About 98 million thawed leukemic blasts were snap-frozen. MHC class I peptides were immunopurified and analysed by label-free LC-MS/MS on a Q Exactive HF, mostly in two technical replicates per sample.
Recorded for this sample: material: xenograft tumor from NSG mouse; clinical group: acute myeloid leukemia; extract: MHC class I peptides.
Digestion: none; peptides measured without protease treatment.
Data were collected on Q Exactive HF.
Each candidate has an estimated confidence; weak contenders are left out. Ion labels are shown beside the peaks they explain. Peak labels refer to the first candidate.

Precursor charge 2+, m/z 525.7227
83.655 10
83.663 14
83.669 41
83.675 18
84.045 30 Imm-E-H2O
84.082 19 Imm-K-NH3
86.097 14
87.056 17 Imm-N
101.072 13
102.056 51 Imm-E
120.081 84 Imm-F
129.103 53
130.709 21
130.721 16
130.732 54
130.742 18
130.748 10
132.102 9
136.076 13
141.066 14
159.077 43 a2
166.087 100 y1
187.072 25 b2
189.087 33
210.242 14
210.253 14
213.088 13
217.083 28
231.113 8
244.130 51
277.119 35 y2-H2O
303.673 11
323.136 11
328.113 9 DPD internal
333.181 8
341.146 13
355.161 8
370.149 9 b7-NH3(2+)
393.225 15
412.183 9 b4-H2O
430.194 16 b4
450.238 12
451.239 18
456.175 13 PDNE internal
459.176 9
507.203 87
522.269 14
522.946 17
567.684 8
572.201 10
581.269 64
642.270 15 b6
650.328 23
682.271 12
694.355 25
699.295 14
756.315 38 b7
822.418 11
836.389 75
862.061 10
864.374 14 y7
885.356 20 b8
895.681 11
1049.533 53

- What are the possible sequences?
  GEKDPDNEF
ID confidence: 0.99
Next best: n/a

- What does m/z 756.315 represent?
  m/z 756.315 is labelled b7, which refers to the first 7 residues (GEKDPDN), charge 1+.